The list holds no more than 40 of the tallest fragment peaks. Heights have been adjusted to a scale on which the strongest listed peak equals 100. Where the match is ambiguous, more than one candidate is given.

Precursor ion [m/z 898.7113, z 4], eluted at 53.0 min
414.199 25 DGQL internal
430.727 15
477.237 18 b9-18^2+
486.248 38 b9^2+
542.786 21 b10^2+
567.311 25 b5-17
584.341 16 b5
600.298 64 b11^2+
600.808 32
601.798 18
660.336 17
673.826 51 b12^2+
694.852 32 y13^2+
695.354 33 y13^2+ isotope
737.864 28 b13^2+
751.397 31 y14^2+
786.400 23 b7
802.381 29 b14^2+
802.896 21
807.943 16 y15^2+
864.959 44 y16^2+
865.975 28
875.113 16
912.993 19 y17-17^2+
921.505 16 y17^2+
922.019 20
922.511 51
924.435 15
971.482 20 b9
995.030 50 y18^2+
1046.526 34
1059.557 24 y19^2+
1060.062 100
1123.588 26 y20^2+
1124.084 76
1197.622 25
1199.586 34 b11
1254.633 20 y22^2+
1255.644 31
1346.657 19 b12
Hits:
- KLDLNSDGQLDFQEFLNLIGGLAIAC[Carbamidomethyl]HESFVK	90%
Molecular formula: C161H251N41O50S | Calculated mass: 3590.8079 Da | Precursor error: +2.3 ppm | Matched intensity: 59% | Bond coverage: 13 of 31

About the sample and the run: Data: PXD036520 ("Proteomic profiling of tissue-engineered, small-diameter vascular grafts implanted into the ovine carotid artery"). The specimen is from Ovis aries. Protein digestion was performed with trypsin. Instrument of acquisition: timsTOF Pro.